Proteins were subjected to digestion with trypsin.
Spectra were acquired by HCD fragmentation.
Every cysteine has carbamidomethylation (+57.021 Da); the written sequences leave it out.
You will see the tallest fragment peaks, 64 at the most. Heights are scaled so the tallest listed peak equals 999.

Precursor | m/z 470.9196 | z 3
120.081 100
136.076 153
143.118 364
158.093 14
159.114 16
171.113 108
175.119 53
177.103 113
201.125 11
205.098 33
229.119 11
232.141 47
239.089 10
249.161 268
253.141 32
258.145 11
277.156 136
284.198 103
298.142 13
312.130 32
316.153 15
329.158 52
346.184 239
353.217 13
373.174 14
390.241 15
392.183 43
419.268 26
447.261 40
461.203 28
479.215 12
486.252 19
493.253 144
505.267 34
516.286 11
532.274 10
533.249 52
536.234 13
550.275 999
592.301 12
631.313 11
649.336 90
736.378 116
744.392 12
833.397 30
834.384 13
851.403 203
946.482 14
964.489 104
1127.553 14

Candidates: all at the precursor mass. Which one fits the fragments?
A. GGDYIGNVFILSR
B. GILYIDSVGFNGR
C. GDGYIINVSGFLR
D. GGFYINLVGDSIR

B = GILYIDSVGFNGR.

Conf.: very high
Peak assignments: 550.275 [y5]; 143.118 [a2]; 249.161 [int LY-CO]; 346.184 [y3]; 851.403 [y8]; 136.076 [imm(Y)]; 493.253 [y4]; 277.156 [int LY]; 736.378 [y7]; 177.103 [int GF-CO]; 171.113 [b2]; 964.489 [y9]; 284.198 [b3]; 120.081 [imm(F)]; 175.119 [y1]; 329.158 [y3-NH3]; 533.249 [y5-NH3]; 232.141 [y2]; 392.183 [int YID]; 447.261 [b4]; 505.267 [int LYID]; 205.098 [int GF]; 833.397 [y8-H2O]; 419.268 [a4]; 390.241 [int ILY]; 316.153 [int IDS]; 946.482 [y9-H2O]; 1127.553 [y10]; 158.093 [y1-NH3]; 834.384 [y8-NH3]; 298.142 [int IDS-H2O]; 744.392 [b7-H2O]; 479.215 [int YIDS]; 229.119 [int ID]; 201.125 [int ID-CO]